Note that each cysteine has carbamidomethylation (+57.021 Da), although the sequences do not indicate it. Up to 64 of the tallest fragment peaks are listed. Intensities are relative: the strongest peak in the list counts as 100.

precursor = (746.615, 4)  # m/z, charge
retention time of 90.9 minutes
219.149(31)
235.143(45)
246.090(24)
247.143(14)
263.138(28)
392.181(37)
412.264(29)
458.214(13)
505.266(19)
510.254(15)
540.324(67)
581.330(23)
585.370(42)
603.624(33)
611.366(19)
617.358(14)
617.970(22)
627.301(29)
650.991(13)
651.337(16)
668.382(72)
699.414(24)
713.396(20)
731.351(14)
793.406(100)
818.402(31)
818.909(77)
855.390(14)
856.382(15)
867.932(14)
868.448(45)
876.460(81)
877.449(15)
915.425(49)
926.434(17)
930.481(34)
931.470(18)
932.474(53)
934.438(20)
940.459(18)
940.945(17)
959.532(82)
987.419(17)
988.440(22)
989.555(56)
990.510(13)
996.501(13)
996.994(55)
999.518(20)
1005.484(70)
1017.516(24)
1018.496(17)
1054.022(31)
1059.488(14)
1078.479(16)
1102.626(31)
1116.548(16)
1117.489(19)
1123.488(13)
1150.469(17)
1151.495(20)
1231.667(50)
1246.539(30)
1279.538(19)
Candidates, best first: {"RALAQAGFDSVQVVEAQAVPDPDFSTVK with a calcium ion in place of two protons (+37.947 Da); the site is not settled": "about even, 40%", "another sequence or form": "about even, 60%"}
Measured neutral mass: 2982.431 Da
Marked peaks: 412.264 b4+ | 540.324 b5+ | 581.330 y5+ | 611.366 b6+ | 668.382 b7+ | 793.406 y7+ | 930.481 b9+ | 934.438 y17++ | 940.459 b18++ | 999.518 b10-H2O+ | 1005.484 y9+ | 1017.516 b10+ | 1018.496 y19-H2O++

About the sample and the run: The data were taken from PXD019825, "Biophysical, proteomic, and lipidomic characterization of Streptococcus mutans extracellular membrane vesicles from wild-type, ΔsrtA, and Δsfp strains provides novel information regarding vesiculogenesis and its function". The sample derives from Streptococcus mutans serotype C. The sample: material: cytoplasmic membrane; medium: Terleckyj defined medium; genotype: srtA deletion. The digesting enzyme was trypsin. Instrument: Q Exactive HF.